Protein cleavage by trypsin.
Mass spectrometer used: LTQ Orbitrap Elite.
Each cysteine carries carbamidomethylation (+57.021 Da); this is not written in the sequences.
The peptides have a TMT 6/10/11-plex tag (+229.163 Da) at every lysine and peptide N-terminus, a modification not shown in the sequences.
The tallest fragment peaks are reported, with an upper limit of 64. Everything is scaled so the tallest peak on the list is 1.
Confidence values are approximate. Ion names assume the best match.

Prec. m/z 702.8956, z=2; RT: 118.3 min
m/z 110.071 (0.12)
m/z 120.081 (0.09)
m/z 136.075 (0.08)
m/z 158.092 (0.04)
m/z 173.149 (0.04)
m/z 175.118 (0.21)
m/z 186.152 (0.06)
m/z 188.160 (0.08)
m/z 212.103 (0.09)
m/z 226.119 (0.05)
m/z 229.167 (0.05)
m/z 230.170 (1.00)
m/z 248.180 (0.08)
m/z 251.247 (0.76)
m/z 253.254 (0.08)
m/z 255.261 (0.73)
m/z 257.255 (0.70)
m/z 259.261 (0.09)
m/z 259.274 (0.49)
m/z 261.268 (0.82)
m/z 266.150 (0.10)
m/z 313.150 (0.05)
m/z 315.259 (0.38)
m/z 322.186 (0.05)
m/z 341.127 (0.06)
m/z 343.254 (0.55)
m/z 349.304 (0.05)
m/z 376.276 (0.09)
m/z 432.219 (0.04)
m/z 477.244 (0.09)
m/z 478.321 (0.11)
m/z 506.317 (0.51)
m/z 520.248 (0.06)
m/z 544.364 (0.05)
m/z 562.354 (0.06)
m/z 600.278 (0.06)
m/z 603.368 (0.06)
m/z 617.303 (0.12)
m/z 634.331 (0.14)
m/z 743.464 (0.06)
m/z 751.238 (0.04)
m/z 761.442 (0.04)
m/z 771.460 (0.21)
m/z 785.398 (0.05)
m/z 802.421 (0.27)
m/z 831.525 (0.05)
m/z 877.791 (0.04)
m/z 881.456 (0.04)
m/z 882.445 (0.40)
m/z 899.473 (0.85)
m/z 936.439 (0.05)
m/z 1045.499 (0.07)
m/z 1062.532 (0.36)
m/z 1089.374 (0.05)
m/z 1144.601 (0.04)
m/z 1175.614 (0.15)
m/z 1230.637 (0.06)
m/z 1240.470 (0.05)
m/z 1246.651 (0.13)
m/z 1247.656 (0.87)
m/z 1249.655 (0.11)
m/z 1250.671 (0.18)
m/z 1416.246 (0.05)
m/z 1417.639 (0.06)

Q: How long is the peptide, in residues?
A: It has 10 residues.

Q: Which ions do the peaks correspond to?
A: 230.170 cleaved tag, 899.473 y8, 343.254 b1, 506.317 b2, 882.445 y8-NH3, 315.259 a1, 1062.532 y9, 802.421 y7, 771.460 b5, 175.118 y1, 634.331 y5, 617.303 y5-NH3, 478.321 a2, 266.150 internal-PPA, 477.244 internal-PPAPN, 120.081 immonium F, 136.075 immonium Y, 1045.499 y9-NH3, 743.464 a5, 520.248 y4-NH3, 603.368 b3, 785.398 y7-NH3, 313.150 internal-PNT, 322.186 y2, 158.092 y1-NH3, 881.456 y8-H2O

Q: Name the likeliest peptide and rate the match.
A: LYPPAPNTFR
How sure: high, 99%